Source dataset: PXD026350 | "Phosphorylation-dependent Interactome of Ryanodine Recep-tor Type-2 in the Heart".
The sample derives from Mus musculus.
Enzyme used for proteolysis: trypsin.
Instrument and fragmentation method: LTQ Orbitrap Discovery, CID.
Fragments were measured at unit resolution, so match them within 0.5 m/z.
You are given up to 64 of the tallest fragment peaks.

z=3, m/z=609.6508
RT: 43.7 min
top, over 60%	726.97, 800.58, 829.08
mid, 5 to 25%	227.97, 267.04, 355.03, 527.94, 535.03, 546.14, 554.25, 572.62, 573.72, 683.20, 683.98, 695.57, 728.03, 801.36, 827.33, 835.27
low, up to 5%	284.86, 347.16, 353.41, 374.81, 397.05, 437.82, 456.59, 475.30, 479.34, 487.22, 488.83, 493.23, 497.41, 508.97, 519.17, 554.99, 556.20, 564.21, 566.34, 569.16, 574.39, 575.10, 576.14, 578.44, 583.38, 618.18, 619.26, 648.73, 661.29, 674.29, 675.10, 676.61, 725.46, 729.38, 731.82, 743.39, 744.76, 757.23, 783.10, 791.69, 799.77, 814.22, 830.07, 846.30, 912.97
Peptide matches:
- (cam)-LGFSEEGSLYVLKGDR	fair
Observed mass: 1825.931 Da
Assignments: 475.30: y(4), 554.25: y(10)++, 683.20: y(12)++, 726.97: y(13)++, 800.58: y(14)++, 829.08: y(15)++